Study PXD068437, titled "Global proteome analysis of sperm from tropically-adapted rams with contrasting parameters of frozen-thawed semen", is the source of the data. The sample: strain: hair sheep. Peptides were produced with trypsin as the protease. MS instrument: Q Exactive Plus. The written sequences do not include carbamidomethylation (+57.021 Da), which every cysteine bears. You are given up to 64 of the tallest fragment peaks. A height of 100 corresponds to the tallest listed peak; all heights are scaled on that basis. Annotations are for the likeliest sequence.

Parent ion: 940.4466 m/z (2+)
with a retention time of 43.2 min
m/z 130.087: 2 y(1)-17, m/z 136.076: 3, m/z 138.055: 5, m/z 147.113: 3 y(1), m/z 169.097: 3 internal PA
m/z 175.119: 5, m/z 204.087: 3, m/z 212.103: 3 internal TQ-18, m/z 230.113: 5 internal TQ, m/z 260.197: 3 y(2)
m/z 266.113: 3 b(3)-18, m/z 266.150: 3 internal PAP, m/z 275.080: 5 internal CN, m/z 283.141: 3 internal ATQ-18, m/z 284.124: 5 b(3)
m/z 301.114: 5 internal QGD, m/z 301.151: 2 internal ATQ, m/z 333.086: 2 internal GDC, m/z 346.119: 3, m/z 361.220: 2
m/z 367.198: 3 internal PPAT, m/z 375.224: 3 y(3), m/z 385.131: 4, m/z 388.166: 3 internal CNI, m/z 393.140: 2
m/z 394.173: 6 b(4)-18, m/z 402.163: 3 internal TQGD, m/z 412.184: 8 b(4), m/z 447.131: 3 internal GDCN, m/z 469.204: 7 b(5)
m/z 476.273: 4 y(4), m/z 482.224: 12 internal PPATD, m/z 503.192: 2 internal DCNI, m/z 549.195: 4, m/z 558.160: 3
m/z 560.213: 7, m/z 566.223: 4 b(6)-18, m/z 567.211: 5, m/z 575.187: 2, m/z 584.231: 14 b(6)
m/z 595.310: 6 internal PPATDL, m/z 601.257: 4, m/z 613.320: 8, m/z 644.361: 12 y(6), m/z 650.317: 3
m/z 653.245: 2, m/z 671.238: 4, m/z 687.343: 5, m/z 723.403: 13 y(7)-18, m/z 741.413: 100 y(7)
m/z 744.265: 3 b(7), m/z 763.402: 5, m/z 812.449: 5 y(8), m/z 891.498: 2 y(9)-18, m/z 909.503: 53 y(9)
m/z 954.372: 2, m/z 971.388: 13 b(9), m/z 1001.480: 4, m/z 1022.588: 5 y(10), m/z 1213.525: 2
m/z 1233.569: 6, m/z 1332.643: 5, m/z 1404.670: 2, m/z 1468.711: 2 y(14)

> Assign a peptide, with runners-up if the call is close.
[-17.0265]-QATQGDCNIPAPPATDLK - 99%

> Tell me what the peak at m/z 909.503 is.
Peak m/z 909.503 -> y(9): the last 9 residues (PAPPATDLK), charge 1+.

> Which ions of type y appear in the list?
y1, y2, y3, y4, y6, y7, y8, y9, y10 and y14.